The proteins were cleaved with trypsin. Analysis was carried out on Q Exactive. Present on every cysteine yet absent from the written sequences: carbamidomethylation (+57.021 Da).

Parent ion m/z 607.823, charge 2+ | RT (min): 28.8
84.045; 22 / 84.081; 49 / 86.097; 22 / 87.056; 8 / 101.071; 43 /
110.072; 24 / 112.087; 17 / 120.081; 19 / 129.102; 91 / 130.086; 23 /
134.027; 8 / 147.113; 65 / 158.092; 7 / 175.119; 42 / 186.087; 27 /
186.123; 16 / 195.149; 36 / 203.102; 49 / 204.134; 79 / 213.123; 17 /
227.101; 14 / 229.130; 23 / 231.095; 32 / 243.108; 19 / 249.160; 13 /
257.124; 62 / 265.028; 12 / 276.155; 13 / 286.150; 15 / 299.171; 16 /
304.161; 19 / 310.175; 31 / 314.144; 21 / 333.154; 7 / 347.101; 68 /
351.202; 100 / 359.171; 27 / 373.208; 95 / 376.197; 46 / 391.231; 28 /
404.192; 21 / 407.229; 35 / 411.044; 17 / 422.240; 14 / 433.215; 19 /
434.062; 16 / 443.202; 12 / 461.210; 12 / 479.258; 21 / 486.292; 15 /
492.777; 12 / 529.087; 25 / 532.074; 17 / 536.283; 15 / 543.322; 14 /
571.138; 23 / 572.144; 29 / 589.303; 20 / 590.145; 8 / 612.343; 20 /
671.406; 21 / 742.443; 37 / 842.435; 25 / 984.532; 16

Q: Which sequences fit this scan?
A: TENQAGKIPEK (0.99)

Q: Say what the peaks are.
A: 84.05 [Imm-E-H2O] | 84.08 [Imm-K-NH3] | 86.10 [Imm-L/I] | 87.06 [Imm-N] | 101.07 [Imm-Q] | 129.10 [y1-H2O] | 130.09 [y1-NH3] | 147.11 [y1] | 203.10 [a2] | 231.10 [b2] | 257.12 [QAG internal] | 276.16 [y2] | 314.14 [NQA internal] | 373.21 [y3] | 486.29 [y4] | 492.78 [y9^2] | 671.41 [y6] | 742.44 [y7] | 842.44 [b8]

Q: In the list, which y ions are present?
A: y1, y2, y3, y4, y6, y7 and y9.

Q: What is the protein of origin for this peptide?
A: Secretogranin-3 (SCG3, A0A5F8AR46, Macaca mulatta), residues 312 to 322; number of other genes with the same peptide: 1.